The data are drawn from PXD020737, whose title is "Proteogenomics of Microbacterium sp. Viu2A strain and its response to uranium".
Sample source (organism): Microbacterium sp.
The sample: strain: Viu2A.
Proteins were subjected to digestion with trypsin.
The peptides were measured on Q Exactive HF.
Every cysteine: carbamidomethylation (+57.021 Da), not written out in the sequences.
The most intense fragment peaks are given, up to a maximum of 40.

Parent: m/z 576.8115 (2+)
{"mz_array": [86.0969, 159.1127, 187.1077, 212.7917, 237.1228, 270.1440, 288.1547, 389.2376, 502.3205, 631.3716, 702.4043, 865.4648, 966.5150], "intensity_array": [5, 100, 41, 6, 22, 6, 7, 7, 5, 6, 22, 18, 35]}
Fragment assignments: 389.2376 = y(3) +LEK | 502.3205 = y(4) +L | 631.3716 = y(5) +E | 702.4043 = y(6) +A | 865.4648 = y(7) +Y | 966.5150 = y(8) +T | 187.1077 = b(2) +SV | 288.1547 = b(3) +T | 270.1440 = b(3)-H2O | 159.1127 = a(2) | 86.0969 = imm L/I
Possible identities:
#1 SVTYAELLEK - 0.99
Modifications: none
Precursor mass error: +0.9 ppm
Explained intensity: 90%
Bonds covered: 6 of 9
Precursor neutral mass: 1151.608 Da